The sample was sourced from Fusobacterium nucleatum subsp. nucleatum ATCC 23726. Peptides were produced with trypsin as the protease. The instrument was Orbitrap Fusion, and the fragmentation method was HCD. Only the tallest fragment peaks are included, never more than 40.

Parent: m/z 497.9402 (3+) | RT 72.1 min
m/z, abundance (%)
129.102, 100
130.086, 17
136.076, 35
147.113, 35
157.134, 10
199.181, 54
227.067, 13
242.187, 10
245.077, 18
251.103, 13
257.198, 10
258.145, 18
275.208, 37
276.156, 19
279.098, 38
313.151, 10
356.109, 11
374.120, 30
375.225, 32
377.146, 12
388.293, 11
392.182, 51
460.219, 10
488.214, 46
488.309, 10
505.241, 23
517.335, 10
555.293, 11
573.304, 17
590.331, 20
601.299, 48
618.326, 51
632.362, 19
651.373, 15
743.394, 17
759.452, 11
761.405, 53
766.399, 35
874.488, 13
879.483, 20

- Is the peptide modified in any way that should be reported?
  The answer is no.

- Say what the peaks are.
  y1 +K = 147.113, y2 +K = 275.208, y3 +I = 388.293, y4 +E = 517.335, y5 +D = 632.362, y6 +E = 761.405, y7 +I = 874.488, b4 = 505.241, b5 +L = 618.326, y1-H2O = 129.102, y1-NH3 = 130.086, y2-H2O = 257.198, y6-H2O = 743.394, b4-NH3 = 488.214, b5-NH3 = 601.299, a5 = 590.331, internal-EDE-H2O = 356.109, internal-EDE = 374.120, internal-FDN = 377.146

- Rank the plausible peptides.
  KFDNLIEDEIKK
Posterior probability: 0.99
Close rivals: -
Further peaks fit a co-eluting peptide: ILDYIVEK, charge 2, m/z 496.79; its peaks: y2 = 276.156, y3 = 375.225, y4 = 488.309, y5 = 651.373, y6 = 766.399, y7 = 879.483